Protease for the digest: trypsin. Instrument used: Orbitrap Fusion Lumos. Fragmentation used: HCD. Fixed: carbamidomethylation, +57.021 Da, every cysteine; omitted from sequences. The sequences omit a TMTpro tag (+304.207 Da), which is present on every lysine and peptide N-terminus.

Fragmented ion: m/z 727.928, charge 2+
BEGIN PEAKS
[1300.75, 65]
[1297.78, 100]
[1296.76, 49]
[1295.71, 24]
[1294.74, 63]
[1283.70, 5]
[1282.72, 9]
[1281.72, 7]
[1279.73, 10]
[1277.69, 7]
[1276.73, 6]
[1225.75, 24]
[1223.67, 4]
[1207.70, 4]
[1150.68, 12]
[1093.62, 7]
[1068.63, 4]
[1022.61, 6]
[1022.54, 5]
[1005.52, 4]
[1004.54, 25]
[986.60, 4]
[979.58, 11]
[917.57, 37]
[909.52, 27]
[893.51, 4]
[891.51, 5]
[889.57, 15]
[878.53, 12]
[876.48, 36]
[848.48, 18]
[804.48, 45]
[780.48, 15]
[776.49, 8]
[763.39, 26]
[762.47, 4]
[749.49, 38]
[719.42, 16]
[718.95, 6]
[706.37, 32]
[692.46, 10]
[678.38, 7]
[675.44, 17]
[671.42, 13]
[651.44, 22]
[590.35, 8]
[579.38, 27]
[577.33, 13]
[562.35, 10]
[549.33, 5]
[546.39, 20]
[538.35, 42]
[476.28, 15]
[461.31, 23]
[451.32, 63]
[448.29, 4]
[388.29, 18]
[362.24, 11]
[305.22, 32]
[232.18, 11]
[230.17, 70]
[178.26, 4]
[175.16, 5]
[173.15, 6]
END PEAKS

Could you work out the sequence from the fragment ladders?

For precursor m/z 727.928 and charge 2+: neutral mass 1453.841 Da.

y ions read from the C-terminal end; the starting point is water plus a proton (19.018):
y1 451.32: +432.30 = K(+304.21)
y2 579.38: +128.06 = Q
y3 692.46: +113.08 = L/I
y4 749.49: +57.03 = G
y5 878.53: +129.04 = E
y6 979.58: +101.05 = T
y7 1093.62: +114.04 = N
Final y -> MH+: 361.23 = G with the terminal +304.21

Reading from the N-terminal end, the b series starts at a proton (1.007):
b1 362.24: +361.23 = G with the terminal +304.21
b2 476.28: +114.04 = N
b3 577.33: +101.05 = T
b4 706.37: +129.04 = E
b5 763.39: +57.02 = G
b6 876.48: +113.09 = L/I
b7 1004.54: +128.06 = Q
Gap from the last b ion to MH+ - H2O: 432.30 = K(+304.21)

The matched peptide is GNTEGLQK, calculated mass 1453.839 Da. The steps do not tell L from I, so the letters chosen there are not shown by the ladders.

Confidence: high, 99%
What each peak is:
tag ion: 305.22
b1: 362.24
a2: 448.29
y1: 451.32
b2: 476.28
a3: 549.33
y2-NH3: 562.35
b3: 577.33
y2: 579.38
y3-NH3: 675.44
a4: 678.38
y3: 692.46
b4: 706.37
parent-NH3^2+: 719.42
y4: 749.49
b5: 763.39
a6: 848.48
b6: 876.48
y5: 878.53
y6: 979.58
b7: 1004.54
y7: 1093.62